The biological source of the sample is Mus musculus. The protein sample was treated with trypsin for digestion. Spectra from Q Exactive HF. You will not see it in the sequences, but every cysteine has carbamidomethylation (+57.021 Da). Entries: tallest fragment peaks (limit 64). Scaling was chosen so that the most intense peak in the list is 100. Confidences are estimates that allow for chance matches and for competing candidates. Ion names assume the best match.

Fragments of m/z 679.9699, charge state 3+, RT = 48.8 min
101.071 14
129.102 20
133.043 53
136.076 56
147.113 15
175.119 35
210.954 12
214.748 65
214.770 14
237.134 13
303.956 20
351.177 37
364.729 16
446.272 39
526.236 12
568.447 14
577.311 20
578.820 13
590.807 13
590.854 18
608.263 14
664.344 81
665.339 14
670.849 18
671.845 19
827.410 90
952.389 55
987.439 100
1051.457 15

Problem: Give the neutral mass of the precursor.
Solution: 2036.888 Da, i.e. (m/z − 1.00728) × 3.

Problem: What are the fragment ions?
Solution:
133.043,imm. C(cam)
136.076,imm. Y
175.119,y(1)+
237.134,b(2)+
351.177,b(3)+
446.272,y(4)+
526.236,b(9)++
577.311,y(5)+
608.263,b(5)+
664.344,y(6)+
827.410,y(7)+
952.389,b(8)+
987.439,y(8)+
1051.457,b(9)+

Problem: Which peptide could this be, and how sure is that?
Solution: VHNPCTENVCYSMAVTR - very strong, 99%

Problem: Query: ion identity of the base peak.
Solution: The signal at m/z 987.439 is annotated y(8)+: the last 8 residues (CYSMAVTR), charge 1+.

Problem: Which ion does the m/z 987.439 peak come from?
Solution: For m/z 987.439, the assignment is y(8)+: the last 8 residues (CYSMAVTR), charge 1+.

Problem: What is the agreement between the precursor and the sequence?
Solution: theoretical_mz=679.9695; error=+0.6 ppm.